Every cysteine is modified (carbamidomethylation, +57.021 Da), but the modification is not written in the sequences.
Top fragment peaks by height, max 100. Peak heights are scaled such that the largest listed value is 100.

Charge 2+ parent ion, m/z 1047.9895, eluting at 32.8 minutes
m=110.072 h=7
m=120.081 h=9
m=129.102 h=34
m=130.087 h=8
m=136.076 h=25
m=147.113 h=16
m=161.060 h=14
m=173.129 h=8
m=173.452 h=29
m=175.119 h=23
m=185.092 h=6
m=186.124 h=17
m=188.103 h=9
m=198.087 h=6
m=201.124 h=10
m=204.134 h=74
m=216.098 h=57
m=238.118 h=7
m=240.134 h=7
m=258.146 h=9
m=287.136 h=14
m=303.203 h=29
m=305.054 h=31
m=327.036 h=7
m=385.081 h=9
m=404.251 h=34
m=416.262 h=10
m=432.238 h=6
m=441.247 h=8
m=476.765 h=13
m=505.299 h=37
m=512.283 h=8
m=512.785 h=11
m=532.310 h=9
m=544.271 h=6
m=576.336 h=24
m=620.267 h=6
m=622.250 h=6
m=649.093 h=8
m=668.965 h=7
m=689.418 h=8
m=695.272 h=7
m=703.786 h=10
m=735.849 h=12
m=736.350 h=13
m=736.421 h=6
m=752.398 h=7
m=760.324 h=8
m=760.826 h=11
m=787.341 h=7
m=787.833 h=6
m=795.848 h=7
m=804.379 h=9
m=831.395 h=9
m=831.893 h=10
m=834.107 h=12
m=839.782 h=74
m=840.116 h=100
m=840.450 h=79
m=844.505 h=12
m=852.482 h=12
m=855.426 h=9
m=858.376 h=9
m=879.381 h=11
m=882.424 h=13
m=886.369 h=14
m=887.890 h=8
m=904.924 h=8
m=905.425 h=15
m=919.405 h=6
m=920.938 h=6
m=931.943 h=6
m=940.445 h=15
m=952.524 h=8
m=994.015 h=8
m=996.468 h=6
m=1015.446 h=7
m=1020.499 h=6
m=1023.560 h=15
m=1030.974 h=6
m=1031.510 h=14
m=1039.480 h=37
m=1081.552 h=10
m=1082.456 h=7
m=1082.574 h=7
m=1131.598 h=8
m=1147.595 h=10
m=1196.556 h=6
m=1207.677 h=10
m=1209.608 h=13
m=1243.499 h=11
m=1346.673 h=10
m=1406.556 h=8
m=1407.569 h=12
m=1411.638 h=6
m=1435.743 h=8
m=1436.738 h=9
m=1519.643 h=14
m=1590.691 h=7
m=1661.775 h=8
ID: NTAFGEEHQNDYLATTVGK 99%
Mods: none; Monoisotopic mass: 2093.9654 Da; Mass error: -0.5 ppm; Neutral mass: 2093.964 Da; Residues the ladder does not order: N1-T2, G5-E6, N10-D11
Marked peaks:
ion	m/z
imm H	110.072
imm F	120.081
y1-H2O	129.102
y1-NH3	130.087
imm Y	136.076
y1	147.113
internal-TV-CO	173.129
y2-H2O	186.124
a2	188.103
b2-H2O	198.087
internal-TV	201.124
y2	204.134
b2	216.098
internal-TVG-H2O	240.134
internal-TVG	258.146
b3	287.136
y3	303.203
y4	404.251
y5	505.299
y6	576.336
b6	620.267
b11²⁺	622.250
y7	689.418
b12-NH3²⁺	695.272
b12²⁺	703.786
b13²⁺	760.324
b13²⁺ 13C	760.826
b14²⁺	795.848
y15²⁺	831.395
y15²⁺ 13C	831.893
y8	852.482
a8	858.376
b8	886.369
b16-H2O²⁺	887.890
y16²⁺	904.924
y16²⁺ 13C	905.425
y17²⁺	940.445
precursor-NH3²⁺	1039.480
y10	1081.552
y11	1209.608
b11	1243.499
y12	1346.673
b12	1406.556
b12 13C	1407.569
b13	1519.643
b14	1590.691
y15	1661.775

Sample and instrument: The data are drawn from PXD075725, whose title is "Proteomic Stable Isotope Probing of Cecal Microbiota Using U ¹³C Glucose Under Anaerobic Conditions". Proteins extracted from anaerobic cultures, FASP trypsin digestion (30 kDa filters), desalted; 1 µg peptides on XSelect CSH C18 nanoLC, 90 min gradient, Orbitrap Fusion DDA, HCD MS2 at 30,000 resolution, 5 m/z isolation window. Conditions of this sample: organism: mouse cecal microbiota; treatment: 100% U-13C glucose labelling; medium: deoxygenated M9 medium with 0.3 g/L sodium thioglycolate; setting: anaerobic incubation. Proteolytic enzyme: trypsin. Setup: Orbitrap Fusion Lumos, HCD.